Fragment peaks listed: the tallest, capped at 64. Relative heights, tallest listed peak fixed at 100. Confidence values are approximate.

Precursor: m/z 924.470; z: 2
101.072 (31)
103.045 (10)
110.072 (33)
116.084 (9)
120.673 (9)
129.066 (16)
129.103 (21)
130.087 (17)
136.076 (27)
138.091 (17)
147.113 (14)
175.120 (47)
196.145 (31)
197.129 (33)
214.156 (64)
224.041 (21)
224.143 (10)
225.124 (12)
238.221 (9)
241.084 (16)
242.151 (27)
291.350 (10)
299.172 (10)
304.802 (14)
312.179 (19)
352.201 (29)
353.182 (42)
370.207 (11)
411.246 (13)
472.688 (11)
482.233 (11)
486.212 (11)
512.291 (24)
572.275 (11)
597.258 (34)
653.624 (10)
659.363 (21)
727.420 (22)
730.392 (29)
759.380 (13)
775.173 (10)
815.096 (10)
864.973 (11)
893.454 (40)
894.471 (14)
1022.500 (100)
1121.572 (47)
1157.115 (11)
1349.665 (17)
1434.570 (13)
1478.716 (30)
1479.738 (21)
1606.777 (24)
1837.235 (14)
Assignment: QIQEDLVEYAFTVHR (high, 99%)
Modified residues: none; Monoisotopic mass: 1846.9214 Da; Cleavages seen: 12 of 14; Measured neutral mass: 1846.925 Da
Explained peaks:
mz,ion
1022.500,y8
214.156,a2
175.120,y1
1121.572,y9
353.182,b3-NH3
893.454,y7
597.258,b5-NH3
110.072,immonium H
101.072,a1
1478.716,y12
730.392,y6
352.201,b3-H2O
136.076,immonium Y
242.151,b2
512.291,y4
1606.777,y13
659.363,y5
312.179,y2
1349.665,y11
411.246,y3
225.124,b2-NH3
370.207,b3
482.233,b4-NH3
224.143,b2-H2O

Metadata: The sample analysed here came from Bacillus subtilis subsp. subtilis str. 168. B. subtilis 168 cells crosslinked in cell with DSSO or untreated, lysed, native size-exclusion co-fractionation, trypsin digestion, C18 cleanup; label-free LC-MS/MS on Q Exactive HF with Ultimate 3000, 90 min gradient; MaxQuant peak lists. Sample conditions: strain: 168. The protein sample was treated with trypsin for digestion.